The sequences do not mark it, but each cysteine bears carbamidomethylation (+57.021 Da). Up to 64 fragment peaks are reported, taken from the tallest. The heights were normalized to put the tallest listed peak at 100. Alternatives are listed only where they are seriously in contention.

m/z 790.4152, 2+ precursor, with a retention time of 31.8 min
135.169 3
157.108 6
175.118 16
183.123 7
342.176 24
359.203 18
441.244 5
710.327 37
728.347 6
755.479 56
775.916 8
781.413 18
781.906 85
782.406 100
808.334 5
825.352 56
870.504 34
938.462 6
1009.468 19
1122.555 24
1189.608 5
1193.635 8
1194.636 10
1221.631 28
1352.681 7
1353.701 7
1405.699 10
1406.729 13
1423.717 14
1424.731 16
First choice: RAYGFDDIAIVPSR
Estimated confidence: very high
PTMs: none
Formula: C71H110N20O21
Calculated mass: 1578.8154 Da
Mass error: +0.3 ppm
Intensity explained: 91%
Cleavages seen: 9 of 13
From protein: Putative oxidoreductase (FEAC_05060, A0A0D8FWX2)
Protein positions: 14-27
Precursor neutral mass: 1578.816 Da
Matched peaks: 782.406 [p-NH3++ iso1]; 781.906 [p-NH3++]; 825.352 [b7+]; 755.479 [y7+]; 710.327 [b6+]; 870.504 [y8+]; 1221.631 [b11+]; 342.176 [y3-NH3+]; 1122.555 [b10+]; 1009.468 [b9+]; 359.203 [y3+]; 781.413 [p-H2O++]; 1424.731 [y13+ iso1]; 175.118 [y1+]; 1423.717 [y13+]; 1194.636 [a11+ iso1]; 1405.699 [b13+]; 1193.635 [a11+]; 1352.681 [y12+]; 157.108 [y1-H2O+]; 441.244 [y4-NH3+]; 1189.608 [y11+]

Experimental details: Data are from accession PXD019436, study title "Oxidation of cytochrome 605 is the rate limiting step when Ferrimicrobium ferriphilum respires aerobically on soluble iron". The sample material stems from Ferrimicrobium acidiphilum DSM 19497. Sample details: strain: DSM 19497; material: cells. Protease: trypsin. The instrument in this experiment was Orbitrap Fusion; ions were fragmented by HCD.